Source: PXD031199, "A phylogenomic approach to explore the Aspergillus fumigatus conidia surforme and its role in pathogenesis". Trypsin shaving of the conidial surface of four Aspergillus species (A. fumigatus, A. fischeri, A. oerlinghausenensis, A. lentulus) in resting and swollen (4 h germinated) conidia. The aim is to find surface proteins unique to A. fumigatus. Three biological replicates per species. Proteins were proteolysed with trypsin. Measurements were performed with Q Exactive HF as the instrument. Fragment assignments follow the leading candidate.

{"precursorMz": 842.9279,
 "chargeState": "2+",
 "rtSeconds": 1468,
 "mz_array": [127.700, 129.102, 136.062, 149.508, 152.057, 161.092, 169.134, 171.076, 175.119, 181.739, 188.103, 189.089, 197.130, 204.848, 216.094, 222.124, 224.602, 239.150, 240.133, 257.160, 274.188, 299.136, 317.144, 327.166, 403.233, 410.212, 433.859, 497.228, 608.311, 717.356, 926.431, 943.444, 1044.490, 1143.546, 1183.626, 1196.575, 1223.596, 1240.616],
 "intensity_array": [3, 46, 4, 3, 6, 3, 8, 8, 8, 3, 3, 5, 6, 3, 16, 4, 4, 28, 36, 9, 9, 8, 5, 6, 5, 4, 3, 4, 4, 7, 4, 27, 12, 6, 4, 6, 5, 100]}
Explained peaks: 161.092 -> a2, 169.134 -> internal-PV-CO, 171.076 -> b2-H2O, 175.119 -> y1, 189.089 -> b2, 197.130 -> internal-PV, 257.160 -> y2-NH3, 274.188 -> y2, 299.136 -> b3-H2O, 317.144 -> b3, 403.233 -> y3, 717.356 -> y6, 926.431 -> y8-NH3, 943.444 -> y8, 1044.490 -> y9, 1143.546 -> y10, 1223.596 -> y11-NH3, 1240.616 -> y11
Interpretation: TSQKPVTPEQGEEVR (almost certain, 99%)
PTMs: none
Molecular formula: C70H117N21O27
Matched intensity: 55%
Measured neutral mass: 1683.841 Da